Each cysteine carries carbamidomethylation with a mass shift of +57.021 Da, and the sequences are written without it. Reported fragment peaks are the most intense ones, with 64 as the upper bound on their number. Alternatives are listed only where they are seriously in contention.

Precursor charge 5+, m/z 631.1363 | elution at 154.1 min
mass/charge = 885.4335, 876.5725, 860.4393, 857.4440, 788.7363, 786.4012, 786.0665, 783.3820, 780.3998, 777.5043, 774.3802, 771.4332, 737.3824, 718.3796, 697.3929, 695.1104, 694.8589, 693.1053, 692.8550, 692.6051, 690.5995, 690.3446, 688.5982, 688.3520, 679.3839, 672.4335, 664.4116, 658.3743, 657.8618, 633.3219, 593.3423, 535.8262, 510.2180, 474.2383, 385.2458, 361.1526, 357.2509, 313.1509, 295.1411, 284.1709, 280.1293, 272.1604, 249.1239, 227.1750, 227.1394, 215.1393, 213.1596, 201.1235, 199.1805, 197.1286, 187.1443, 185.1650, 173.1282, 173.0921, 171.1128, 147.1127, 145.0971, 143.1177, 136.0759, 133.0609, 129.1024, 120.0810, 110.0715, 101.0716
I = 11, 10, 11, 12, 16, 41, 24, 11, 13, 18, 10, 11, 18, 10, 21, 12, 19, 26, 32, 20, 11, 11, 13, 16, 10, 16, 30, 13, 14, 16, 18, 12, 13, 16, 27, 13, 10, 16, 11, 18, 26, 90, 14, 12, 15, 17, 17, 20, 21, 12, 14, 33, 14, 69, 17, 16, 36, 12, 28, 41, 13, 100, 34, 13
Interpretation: TAVIPTNVFGPHDNFNIEDGHVLPGLIHK
Estimated confidence: very high, 99%
Runners-up: -
Mods: none | Elemental formula: C144H219N39O41 | Calculated mass: 3150.6251 Da | Explained intensity: 57% | Bonds covered: 14 of 28 | Protein match: GDP-L-fucose synthase (GFUS, Q13630) | Location: 166-194 | Observed mass: 3150.645 Da
Labelled peaks: F immonium at 120.08; b3 at 272.16; b2 at 173.09; y21+++ iso1 at 786.40; a2 at 145.10; H immonium at 110.07; VI-CO internal at 185.17; y6 at 664.41; b4 at 385.25; y21+++ at 786.07; b7 at 697.39; LI-CO internal at 199.18; y11++ at 593.34; y2 at 284.17; y7 at 777.50; AV internal at 171.11; VI internal at 213.16; PTN internal at 313.15; y1 at 147.11; y12++ at 657.86; y1-H2O at 129.10; AV-CO internal at 143.12; LI internal at 227.18; y10++ at 535.83; y14++ at 771.43; PTN-H2O internal at 295.14; b7-H2O at 679.38; y8 at 876.57; a4 at 357.25

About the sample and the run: This sample is of Homo sapiens origin. Recorded for this sample: material: prostate tissue, FFPE radical prostatectomy; extract: whole cell protein extract, FASP digest; method: super-SILAC spike-in, SAX fractionation, Q Exactive. Fragmentation mode: HCD.